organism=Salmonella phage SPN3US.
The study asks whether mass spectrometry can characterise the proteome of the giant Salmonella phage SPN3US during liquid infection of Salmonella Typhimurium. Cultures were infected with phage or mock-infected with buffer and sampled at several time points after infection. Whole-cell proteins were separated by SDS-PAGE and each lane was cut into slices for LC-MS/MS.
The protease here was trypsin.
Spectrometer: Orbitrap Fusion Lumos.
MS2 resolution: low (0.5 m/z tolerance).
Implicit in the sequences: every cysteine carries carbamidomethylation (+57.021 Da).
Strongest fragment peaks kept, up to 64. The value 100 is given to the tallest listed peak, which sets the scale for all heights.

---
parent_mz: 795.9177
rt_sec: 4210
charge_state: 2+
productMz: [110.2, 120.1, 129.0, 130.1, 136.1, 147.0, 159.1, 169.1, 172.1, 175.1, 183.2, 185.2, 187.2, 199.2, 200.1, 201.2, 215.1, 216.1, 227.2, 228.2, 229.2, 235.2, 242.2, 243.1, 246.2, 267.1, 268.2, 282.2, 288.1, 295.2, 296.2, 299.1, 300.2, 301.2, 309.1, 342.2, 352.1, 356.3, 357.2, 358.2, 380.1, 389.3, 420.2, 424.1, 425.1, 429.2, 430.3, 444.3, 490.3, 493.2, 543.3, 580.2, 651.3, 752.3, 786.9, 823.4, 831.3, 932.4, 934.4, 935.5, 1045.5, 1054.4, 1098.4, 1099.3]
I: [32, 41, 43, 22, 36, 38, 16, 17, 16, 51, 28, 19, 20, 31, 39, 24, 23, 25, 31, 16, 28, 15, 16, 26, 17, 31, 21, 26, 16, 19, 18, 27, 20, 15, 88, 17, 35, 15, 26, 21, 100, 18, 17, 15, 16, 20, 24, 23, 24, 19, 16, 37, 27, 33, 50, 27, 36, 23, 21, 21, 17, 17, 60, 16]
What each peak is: y1-H2O 129.0; y1 147.0; a2 172.1; b2-NH3 183.2; b2 200.1; b3-NH3 282.2; b3 299.1; y3 389.3; y4 490.3; prec-H2O++ 786.9; y7 831.3; y8 932.4; y9 1045.5
Peptide matches:
- QAVSCLTPMITLEK - firm, 98%
Modified residues: only the fixed ones; Chemical formula: C68H119N17O22S2; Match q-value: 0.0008; Precursor neutral mass: 1589.821 Da; Stretches of unproven order: Q1-A2, S4-C5, P8-I10, L12-E13